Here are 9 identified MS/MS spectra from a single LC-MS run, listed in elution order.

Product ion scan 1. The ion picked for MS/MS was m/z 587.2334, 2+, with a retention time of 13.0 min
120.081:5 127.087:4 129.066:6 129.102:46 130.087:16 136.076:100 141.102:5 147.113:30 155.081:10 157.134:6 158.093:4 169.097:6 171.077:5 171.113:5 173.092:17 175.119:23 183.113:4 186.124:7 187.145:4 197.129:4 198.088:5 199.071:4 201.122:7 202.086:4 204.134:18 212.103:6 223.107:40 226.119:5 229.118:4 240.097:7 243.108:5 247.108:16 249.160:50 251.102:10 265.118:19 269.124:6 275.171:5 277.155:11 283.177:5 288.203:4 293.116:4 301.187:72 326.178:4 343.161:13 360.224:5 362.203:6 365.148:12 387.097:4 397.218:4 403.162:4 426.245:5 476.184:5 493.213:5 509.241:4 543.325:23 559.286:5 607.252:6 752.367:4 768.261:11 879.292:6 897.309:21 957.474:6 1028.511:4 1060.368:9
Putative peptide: LYEC[+58.0055]NQC[+58.0055]GK, 0.85 / IYEC[+58.0055]NQC[+58.0055]GK, 0.05
Neutral mass: 1172.452 Da
Marked peaks (first sequence): y1-H2O = 129.10; y1-NH3 = 130.09; Y immonium = 136.08; y1 = 147.11; y2-H2O = 186.12; y2 = 204.13; internal NQ = 243.11; y4 2+ = 247.11; a2 = 249.16; internal YE-CO = 265.12; b2 = 277.16; internal YE = 293.12; y3 = 365.15; y4-NH3 = 476.18; y4 = 493.21; y5 = 607.25; y6 = 768.26; y7-H2O = 879.29; y7 = 897.31; y8 = 1060.37

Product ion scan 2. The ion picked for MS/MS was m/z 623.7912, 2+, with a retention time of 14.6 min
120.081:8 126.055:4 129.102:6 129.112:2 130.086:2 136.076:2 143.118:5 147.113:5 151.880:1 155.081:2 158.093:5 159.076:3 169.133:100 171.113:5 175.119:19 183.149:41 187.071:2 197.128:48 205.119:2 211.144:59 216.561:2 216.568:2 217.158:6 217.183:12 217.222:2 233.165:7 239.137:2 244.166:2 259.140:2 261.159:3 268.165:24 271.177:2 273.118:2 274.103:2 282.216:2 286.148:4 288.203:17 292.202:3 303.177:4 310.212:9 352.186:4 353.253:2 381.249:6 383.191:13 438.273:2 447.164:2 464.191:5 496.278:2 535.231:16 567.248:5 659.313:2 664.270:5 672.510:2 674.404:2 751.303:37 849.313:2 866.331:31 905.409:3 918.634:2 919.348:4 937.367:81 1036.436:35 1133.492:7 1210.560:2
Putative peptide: LPVADSEAC[+58.0055]QR, 0.90
Neutral mass: 1245.568 Da
Marked peaks: R immonium = 129.11; internal VA-CO = 143.12; y1-NH3 = 158.09; internal AD-CO = 159.08; internal PV-CO = 169.13; internal VA = 171.11; y1 = 175.12; a2 = 183.15; internal AD = 187.07; internal PV = 197.13; b2 = 211.14; internal PVA = 268.17; internal ADS = 274.10; a3 = 282.22; y2-NH3 = 286.15; b3-H2O = 292.20; y2 = 303.18; b3 = 310.21; a4 = 353.25; b4 = 381.25; internal PVAD = 383.19; y3-NH3 = 447.16; y3 = 464.19; b5 = 496.28; y4 = 535.23; y10 2+ = 567.25; y5 = 664.27; y6 = 751.30; y7 = 866.33; y8-H2O = 919.35; y8 = 937.37; y9 = 1036.44; y10 = 1133.49

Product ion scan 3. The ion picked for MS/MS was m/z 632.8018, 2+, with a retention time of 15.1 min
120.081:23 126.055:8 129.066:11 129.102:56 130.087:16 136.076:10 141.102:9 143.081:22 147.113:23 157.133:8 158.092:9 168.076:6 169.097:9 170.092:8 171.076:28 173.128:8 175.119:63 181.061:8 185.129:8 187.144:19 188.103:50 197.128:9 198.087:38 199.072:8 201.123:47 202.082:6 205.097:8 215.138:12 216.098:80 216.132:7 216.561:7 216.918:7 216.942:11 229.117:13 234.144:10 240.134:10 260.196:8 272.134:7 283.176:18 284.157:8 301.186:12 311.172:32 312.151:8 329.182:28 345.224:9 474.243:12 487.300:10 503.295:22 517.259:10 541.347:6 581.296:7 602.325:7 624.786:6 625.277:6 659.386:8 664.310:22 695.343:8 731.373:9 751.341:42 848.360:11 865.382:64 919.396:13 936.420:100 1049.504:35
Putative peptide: NTLANSC[+58.0055]GTGIR, 0.90
Neutral mass: 1263.589 Da
Marked peaks: internal LA-CO = 157.13; y1-NH3 = 158.09; y1 = 175.12; internal LA = 185.13; internal TL-CO = 187.14; a2 = 188.10; internal TL-H2O = 197.13; b2-H2O = 198.09; b2-NH3 = 199.07; internal NS = 202.08; internal TL = 215.14; b2 = 216.10; a3 = 301.19; b3-H2O = 311.17; b3 = 329.18; y3 = 345.22; y5 = 503.30; y6 = 664.31; y7 = 751.34; y8-NH3 = 848.36; y8 = 865.38; y9-NH3 = 919.40; y9 = 936.42; y10 = 1049.50

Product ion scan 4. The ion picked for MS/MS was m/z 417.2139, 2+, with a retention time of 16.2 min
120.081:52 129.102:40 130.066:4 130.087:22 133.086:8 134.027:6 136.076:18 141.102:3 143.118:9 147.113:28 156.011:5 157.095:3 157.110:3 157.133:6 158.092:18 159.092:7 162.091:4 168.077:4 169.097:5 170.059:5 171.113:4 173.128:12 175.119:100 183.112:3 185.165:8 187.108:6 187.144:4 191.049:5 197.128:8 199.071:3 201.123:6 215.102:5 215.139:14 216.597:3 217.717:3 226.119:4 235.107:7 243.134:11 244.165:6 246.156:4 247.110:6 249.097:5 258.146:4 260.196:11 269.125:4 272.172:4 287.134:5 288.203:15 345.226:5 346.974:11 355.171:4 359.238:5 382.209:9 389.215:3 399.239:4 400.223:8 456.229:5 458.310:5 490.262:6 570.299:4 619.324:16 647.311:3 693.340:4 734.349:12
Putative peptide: VDC[+58.0055]LVAR, 0.90
Neutral mass: 832.413 Da
Marked peaks: y1-H2O = 157.11; y1-NH3 = 158.09; y1 = 175.12; a2 = 187.11; b2 = 215.10; y2 = 246.16; y3 = 345.23; y4 = 458.31; y5 = 619.32; y6 = 734.35

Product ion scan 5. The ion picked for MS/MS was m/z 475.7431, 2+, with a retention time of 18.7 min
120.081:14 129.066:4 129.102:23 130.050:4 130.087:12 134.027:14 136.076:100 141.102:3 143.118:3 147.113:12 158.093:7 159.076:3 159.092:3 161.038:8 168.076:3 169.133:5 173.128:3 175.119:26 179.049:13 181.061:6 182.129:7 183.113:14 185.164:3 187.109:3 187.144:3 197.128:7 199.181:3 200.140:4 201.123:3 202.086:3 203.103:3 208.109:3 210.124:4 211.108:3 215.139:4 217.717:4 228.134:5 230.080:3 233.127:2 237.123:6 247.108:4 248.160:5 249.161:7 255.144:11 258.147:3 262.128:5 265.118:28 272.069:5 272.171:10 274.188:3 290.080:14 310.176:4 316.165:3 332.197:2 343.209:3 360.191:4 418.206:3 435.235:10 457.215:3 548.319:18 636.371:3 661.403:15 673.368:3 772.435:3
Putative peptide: C[+58.0055]QIIYPR, 0.90
Neutral mass: 949.472 Da
Marked peaks: a1 = 134.03; Y immonium = 136.08; y1-NH3 = 158.09; y1 = 175.12; y2-NH3 = 255.14; b2-H2O = 272.07; y2 = 272.17; b2 = 290.08; y3-NH3 = 418.21; y3 = 435.24; y4 = 548.32; y5 = 661.40; y6-NH3 = 772.44

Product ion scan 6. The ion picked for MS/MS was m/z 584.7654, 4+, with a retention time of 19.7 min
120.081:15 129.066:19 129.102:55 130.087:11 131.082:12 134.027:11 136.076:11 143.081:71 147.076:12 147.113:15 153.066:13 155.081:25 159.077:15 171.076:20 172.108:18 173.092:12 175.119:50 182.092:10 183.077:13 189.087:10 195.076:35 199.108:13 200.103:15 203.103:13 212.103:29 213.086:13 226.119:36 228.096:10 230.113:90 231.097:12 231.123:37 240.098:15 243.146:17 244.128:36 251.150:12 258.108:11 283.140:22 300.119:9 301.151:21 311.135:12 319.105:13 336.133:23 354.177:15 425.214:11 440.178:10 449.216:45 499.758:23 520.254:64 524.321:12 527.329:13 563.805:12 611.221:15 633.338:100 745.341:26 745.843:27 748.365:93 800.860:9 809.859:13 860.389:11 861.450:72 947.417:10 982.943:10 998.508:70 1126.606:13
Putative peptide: AATQASSTESC[+58.0055]DKHLDLALC[+58.0055]R, 0.90
Neutral mass: 2335.032 Da
Marked peaks: internal AS-CO = 131.08; b2 = 143.08; internal AT-H2O = 155.08; internal AS = 159.08; internal ST-H2O = 171.08; internal QA-CO = 172.11; internal AT = 173.09; y1 = 175.12; internal ST = 189.09; internal QA = 200.10; internal TE-CO = 203.10; internal TQ-H2O = 212.10; internal TE-H2O = 213.09; b3-H2O = 226.12; internal TQ = 230.11; internal TE = 231.10; b3 = 244.13; internal HL = 251.15; internal ATQ-H2O = 283.14; internal ATQ = 301.15; y2-NH3 = 319.11; y2 = 336.13; b4-H2O = 354.18; b5-H2O = 425.21; y3 = 449.22; y8 2+ = 499.76; y4 = 520.25; y9 2+ = 563.81; y5 = 633.34; y12 2+ = 745.34; y12 2+ 13C = 745.84; y6 = 748.37; y13-H2O 2+ = 800.86; y13 2+ = 809.86; y14 2+ = 860.39; y7 = 861.45; y16 2+ = 947.42; y17 2+ = 982.94; y8 = 998.51; y9 = 1126.61

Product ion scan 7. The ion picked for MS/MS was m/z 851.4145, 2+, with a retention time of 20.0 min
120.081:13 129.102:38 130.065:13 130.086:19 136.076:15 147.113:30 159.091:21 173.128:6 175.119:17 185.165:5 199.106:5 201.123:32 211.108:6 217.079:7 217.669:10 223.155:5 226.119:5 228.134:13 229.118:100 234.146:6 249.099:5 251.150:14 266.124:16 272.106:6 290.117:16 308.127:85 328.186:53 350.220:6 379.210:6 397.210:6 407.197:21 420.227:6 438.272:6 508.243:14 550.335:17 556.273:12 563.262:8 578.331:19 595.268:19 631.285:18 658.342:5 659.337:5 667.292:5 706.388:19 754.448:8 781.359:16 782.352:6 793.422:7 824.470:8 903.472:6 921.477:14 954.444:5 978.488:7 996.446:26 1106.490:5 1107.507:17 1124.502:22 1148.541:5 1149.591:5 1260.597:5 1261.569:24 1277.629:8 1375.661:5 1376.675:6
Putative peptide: VEVLHQSQWSTVC[+58.0055]K, 0.90
Neutral mass: 1700.814 Da
Marked peaks: y1-H2O = 129.10; y1-NH3 = 130.09; y1 = 147.11; W immonium = 159.09; a2 = 201.12; b2-H2O = 211.11; internal LH-CO = 223.16; b2 = 229.12; internal LH = 251.15; internal HQ = 266.12; y2-H2O = 290.12; y2 = 308.13; b3 = 328.19; internal VLH = 350.22; internal LHQ = 379.21; b7 2+ = 397.21; y3 = 407.20; y4 = 508.24; a5 = 550.34; b5 = 578.33; y10 2+ = 631.29; b6 = 706.39; y6 = 781.36; b7 = 793.42; b8-H2O = 903.47; b8 = 921.48; y8 = 996.45; y9-H2O = 1106.49; y9 = 1124.50; y10 = 1261.57; b11-H2O = 1277.63

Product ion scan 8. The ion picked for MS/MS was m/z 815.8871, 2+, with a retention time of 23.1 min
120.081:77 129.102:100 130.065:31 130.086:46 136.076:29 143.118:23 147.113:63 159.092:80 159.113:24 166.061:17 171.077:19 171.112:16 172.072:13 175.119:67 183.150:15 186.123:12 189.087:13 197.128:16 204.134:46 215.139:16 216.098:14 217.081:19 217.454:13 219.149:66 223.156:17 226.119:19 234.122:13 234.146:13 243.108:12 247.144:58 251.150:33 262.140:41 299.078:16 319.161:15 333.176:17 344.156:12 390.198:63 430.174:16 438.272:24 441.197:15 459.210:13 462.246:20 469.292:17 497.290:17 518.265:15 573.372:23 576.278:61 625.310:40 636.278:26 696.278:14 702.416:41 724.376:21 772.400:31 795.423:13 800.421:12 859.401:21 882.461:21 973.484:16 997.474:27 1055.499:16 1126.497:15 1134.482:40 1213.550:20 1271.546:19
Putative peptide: FVIHC[+58.0055]NSPVWGADK, 0.90
Neutral mass: 1629.760 Da
Marked peaks: F immonium = 120.08; y1-H2O = 129.10; y1-NH3 = 130.09; y1 = 147.11; W immonium = 159.09; internal PV = 197.13; a2 = 219.15; internal IH-CO = 223.16; b2 = 247.14; internal IH = 251.15; y2 = 262.14; y3 = 333.18; y4 = 390.20; internal WGAD = 430.17; a4 = 469.29; b4 = 497.29; y5 = 576.28; y11 2+ = 636.28; y7 = 772.40; b9 = 1055.50; y10 = 1134.48; y11 = 1271.55

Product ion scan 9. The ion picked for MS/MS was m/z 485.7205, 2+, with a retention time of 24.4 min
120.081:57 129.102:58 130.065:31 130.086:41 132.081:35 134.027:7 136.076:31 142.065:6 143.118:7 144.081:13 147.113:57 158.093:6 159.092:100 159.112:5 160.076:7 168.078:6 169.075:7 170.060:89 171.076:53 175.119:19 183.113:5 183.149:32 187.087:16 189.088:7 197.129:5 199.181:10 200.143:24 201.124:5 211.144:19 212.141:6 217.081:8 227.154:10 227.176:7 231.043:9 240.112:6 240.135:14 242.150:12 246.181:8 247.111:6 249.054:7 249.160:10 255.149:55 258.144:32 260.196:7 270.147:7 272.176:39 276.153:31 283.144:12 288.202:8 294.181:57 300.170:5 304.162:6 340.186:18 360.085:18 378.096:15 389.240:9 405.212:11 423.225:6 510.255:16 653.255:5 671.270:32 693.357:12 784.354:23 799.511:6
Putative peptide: WLC[+58.0055]SEFK, 0.90
Neutral mass: 969.426 Da
Marked peaks: F immonium = 120.08; y1-H2O = 129.10; y1-NH3 = 130.09; y1 = 147.11; W immonium = 159.09; a2 = 272.18; y2 = 294.18; b2 = 300.17; internal C[+58.0055]SE-H2O = 360.09; internal C[+58.0055]SE = 378.10; y3-H2O = 405.21; y3 = 423.23; y4 = 510.26; y5-H2O = 653.26; y5 = 671.27; y6 = 784.35

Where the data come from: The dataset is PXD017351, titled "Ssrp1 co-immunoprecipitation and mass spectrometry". The specimen is from Mus musculus. Experimental condition: strain: E14 embryonic stem cells; material: cells; treatment: bait: 3HA-Ssrp1; extract: anti-HA immunoprecipitation. Protease: trypsin. Fragmentation: HCD; instrument: Q Exactive.